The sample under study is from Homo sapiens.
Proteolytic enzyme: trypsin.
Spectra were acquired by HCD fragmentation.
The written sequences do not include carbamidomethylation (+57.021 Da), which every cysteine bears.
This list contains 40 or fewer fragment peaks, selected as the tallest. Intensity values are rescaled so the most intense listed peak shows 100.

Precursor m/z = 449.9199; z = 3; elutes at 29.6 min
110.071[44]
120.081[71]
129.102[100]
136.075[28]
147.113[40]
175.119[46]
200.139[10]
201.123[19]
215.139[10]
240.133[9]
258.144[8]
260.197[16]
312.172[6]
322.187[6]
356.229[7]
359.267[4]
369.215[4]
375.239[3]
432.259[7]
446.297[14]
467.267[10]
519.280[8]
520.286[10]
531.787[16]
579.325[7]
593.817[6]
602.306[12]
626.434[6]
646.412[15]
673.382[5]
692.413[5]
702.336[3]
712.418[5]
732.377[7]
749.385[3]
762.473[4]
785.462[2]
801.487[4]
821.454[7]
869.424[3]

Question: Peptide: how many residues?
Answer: Number of residues: 11.

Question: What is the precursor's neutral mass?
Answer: A neutral mass of 1346.738 Da follows from (m/z − 1.00728) × 3.

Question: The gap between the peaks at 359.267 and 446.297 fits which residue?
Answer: The step is 87.030; serine (S) has residue mass 87.032 and matches it.

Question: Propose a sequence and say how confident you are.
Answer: KVQWCSLSVIK - 99%

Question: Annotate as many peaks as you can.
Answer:
129.102 → y1-H2O
147.113 → y1
215.139 → y4-NH3 2+
260.197 → y2
356.229 → b3
359.267 → y3
446.297 → y4
646.412 → y6
702.336 → b5

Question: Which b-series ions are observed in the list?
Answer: b3 and b5.

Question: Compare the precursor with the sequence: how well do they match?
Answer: The calculated m/z is 449.9200, so the error is -0.1 ppm.

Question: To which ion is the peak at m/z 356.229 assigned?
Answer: m/z 356.229 is identified as b3, representing the first 3 residues (KVQ), charge 1+.

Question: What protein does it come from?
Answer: Unconventional myosin-VI (MYO6, Q9UM54), residues 795 to 805.